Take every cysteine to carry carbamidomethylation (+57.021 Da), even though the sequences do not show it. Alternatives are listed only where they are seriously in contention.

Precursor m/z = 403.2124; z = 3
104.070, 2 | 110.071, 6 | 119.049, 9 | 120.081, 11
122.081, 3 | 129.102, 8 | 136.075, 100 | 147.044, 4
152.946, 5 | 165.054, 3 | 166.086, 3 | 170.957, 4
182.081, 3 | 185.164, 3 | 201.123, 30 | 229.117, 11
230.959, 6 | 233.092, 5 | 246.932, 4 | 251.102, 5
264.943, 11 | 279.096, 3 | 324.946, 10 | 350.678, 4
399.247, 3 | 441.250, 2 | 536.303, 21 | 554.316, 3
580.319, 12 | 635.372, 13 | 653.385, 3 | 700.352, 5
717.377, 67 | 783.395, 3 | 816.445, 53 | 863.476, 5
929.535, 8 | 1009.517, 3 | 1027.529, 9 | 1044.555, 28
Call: YDIVHRNKY [secure]
Mods: none
Chemical formula: C55H82N16O15
Calculated mass: 1206.6146 Da
Protein match: Dermatan-sulfate epimerase (DSE, Q9UL01)
Residues: 428-436
Neutral mass: 1206.615 Da
Ions assigned: {"136.075": "imm(Y)", "717.377": "y5", "816.445": "y6", "201.123": "internal-DI-CO", "1044.555": "y8", "536.303": "internal-HRNK", "580.319": "y4", "229.117": "internal-DI", "1027.529": "y8-NH3", "929.535": "y7", "110.071": "imm(H)", "251.102": "a2", "700.352": "y5-NH3", "350.678": "y5-NH3 2+", "279.096": "b2", "182.081": "y1", "1009.517": "b8-NH3", "399.247": "internal-RNK"}

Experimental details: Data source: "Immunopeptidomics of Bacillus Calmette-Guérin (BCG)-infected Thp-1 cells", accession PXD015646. Experimental condition: organism: Homo sapiens infected with Mycobacterium bovis BCG; strain: THP-1; material: macrophage-like cells (PMA-differentiated); treatment: infection with BCG-GFP; extract: HLA class I-bound peptides (W6/32 immunoprecipitation); fraction: pooled odd HPLC fractions. The peptides under study were measured in the absence of a protease digestion step. Instrument used: Orbitrap Fusion Lumos.